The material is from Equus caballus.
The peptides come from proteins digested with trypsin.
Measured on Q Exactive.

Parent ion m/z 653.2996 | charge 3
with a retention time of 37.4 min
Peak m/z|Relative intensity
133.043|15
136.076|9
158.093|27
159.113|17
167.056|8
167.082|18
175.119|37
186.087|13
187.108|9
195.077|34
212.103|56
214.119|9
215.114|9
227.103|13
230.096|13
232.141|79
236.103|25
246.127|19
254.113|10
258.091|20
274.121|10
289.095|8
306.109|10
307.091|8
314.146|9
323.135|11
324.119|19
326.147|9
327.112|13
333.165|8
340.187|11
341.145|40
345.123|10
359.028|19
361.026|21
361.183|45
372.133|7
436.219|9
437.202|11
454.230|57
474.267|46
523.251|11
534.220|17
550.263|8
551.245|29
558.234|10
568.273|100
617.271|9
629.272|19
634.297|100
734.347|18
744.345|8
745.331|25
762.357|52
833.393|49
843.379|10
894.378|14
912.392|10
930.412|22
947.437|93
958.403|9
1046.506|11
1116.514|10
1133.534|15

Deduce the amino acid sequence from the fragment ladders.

Precursor m/z = 653.2996, charge = 3+, neutral mass = 1956.877 Da.

Here is the y series, read from the C-terminus and starting from water plus a proton (19.018):
y1 175.119: +156.101 = R
y2 232.141: +57.022 = G
y3 361.183: +129.042 = E
y4 474.267: +113.084 = L/I
y5 634.297: +160.030 = C(+57.02)
y6 762.357: +128.060 = Q
y7 833.393: +71.036 = A
y8 947.437: +114.044 = N
y9 1046.506: +99.069 = V
y10 1133.534: +87.028 = S
How far from the last y ion to MH+? 824.35 = unidentified residues

The b ladder begins at 1.007 (a proton) and is read from the N-terminus:
b2 212.103: +211.096 = a mass that would fit N + P
b3 341.145: +129.042 = E
b4 454.230: +113.085 = L/I
b5 568.273: +114.043 = N
b 912.392: +344.119 = unidentified residues

Given the precursor mass, the b ion at 568.273 and the y ion at 1133.534 break bonds that are 257.08 apart: a mass that would fit C(+57.02) + P, or E + Q

So far the sequence reads [211.096 Da]ELN[257.08 Da]SVNAQC[Carbamidomethyl]LEGR, with masses in place of the unread parts. I and L are not distinguished.

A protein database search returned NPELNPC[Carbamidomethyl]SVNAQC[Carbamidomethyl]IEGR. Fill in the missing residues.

NP accounts for the 211.096 gap (calc. 211.096).
PC[Carbamidomethyl] accounts for the 257.08 gap (calc. 257.083).
The peptide's calculated mass is 1956.878 Da.

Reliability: very strong
Labelled peaks:
175.119 y1+
232.141 y2+
361.183 y3+
474.267 y4+
634.297 y5+
762.357 y6+
833.393 y7+
947.437 y8+
1046.506 y9+
1133.534 y10+
212.103 b2+
341.145 b3+
454.230 b4+
568.273 b5+
912.392 b8+
158.093 y1-NH3+
215.114 y2-NH3+
617.271 y5-NH3+
744.345 y6-H2O+
745.331 y6-NH3+
930.412 y8-NH3+
1116.514 y10-NH3+
195.077 b2-NH3+
323.135 b3-H2O+
324.119 b3-NH3+
436.219 b4-H2O+
437.202 b4-NH3+
550.263 b5-H2O+
551.245 b5-NH3+
894.378 b8-H2O+
159.113 internal SV-CO
186.087 internal NA
187.108 internal SV
214.119 internal VN
227.103 internal PE
230.096 internal PC[Carbamidomethyl]-CO
246.127 internal C[Carbamidomethyl]I-CO
258.091 internal PC[Carbamidomethyl]
274.121 internal C[Carbamidomethyl]I
289.095 internal QC[Carbamidomethyl]
314.146 internal NAQ
327.112 internal PC[Carbamidomethyl]S-H2O
340.187 internal PEL
345.123 internal PC[Carbamidomethyl]S
372.133 internal NPC[Carbamidomethyl]
558.234 internal PC[Carbamidomethyl]SVN
629.272 internal PC[Carbamidomethyl]SVNA
133.043 Imm-C(cam)